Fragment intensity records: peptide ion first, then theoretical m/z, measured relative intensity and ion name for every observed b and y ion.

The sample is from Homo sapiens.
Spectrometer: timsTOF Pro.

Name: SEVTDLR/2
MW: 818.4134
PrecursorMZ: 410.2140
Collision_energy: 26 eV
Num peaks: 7
217.0819 62 b2
288.2030 100 y2
316.1503 24 b3
403.2299 70 y3
504.2776 70 y4
603.3461 49 y5
732.3887 57 y6

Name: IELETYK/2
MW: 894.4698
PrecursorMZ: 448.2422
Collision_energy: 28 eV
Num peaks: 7
243.1339 42 b2
310.1761 48 y2
411.2238 40 y3
485.2606 40 b4
540.2664 42 y4
653.3505 64 y5
782.3931 100 y6

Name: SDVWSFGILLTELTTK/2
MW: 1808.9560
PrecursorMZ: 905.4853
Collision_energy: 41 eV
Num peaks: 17
302.1347 76 b3
349.2082 100 y3
462.2922 67 y4
488.2140 87 b4
575.2460 51 b5
692.3825 80 y6
722.3144 62 b6
779.3359 46 b7
805.4666 78 y7
892.4199 59 b8
918.5506 40 y8
1005.5040 43 b9
1031.6346 78 y9
1088.6561 62 y10
1235.7246 41 y11
1322.7566 34 y12
1508.8359 36 y13

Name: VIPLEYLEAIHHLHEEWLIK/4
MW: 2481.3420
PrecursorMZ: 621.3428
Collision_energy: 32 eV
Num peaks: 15
260.1969 34 y2
534.2979 85 y8++
559.3602 46 y4
602.8273 34 y9++
671.3568 61 y10++
688.4028 39 y5
763.4174 72 y12++
817.4454 37 y6
954.5043 37 y7
966.0123 57 y15++
1030.5337 100 y16++
1067.5884 80 y8
1135.6021 67 y18++
1204.6473 58 y9
1341.7062 16 y10

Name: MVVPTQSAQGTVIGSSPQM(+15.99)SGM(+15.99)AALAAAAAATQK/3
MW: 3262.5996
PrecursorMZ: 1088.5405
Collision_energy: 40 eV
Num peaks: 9
743.3756 54 b7
802.4418 66 y9
915.5258 73 y10
942.4713 27 b9
976.4642 100 y21++
986.5629 47 y11
1082.5405 46 y23++
1133.0643 50 y24++
1312.6930 58 b13

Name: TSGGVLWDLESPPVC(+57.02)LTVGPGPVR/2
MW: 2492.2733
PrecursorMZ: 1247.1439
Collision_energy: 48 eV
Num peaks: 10
525.3143 30 y5
582.3358 32 y6
681.4042 77 y7
782.4519 58 y8
816.3887 36 b8
929.4727 30 b9
1058.5153 59 b10
1145.5474 78 b11
1348.7406 100 y13
1435.7726 14 y14

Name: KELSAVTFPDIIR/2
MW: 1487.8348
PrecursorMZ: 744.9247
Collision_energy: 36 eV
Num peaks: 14
371.2289 92 b3
401.2871 96 y3
613.3668 38 y5
628.3665 64 b6
729.4141 56 b7
760.4352 100 y6
861.4829 53 y7
876.4825 73 b8
960.5513 61 y8
1031.5884 99 y9
1088.5623 37 b10
1118.6205 83 y10
1231.7045 70 y11
1360.7471 56 y12

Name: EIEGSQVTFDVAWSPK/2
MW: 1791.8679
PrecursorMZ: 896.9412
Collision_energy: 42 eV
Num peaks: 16
243.1339 100 b2
331.1976 34 y3
429.1980 41 b4
517.2769 32 y4
588.3140 50 y5
644.2886 62 b6
687.3824 38 y6
743.3570 24 b7
802.4094 20 y7
844.4047 27 b8
949.4778 23 y8
991.4731 31 b9
1050.5255 38 y9
1149.5939 27 y10
1277.6525 24 y11
1550.7485 30 y14

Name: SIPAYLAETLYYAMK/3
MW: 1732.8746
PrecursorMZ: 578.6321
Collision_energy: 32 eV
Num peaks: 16
349.1904 34 y3
369.2133 31 b4
445.2280 67 y7++
512.2537 39 y4
532.2766 30 b5
645.3607 16 b6
675.3171 44 y5
716.3978 63 b7
767.3865 35 y13++
788.4011 100 y6
889.4488 25 y7
1018.4914 36 y8
1089.5286 31 y9
1202.6125 46 y10
1365.6759 20 y11
1436.7130 16 y12

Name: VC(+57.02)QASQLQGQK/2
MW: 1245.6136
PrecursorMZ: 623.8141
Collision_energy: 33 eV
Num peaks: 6
388.1649 86 b3
460.2514 100 y4
573.3355 38 y5
788.4261 60 y7
859.4632 69 y8
987.5218 94 y9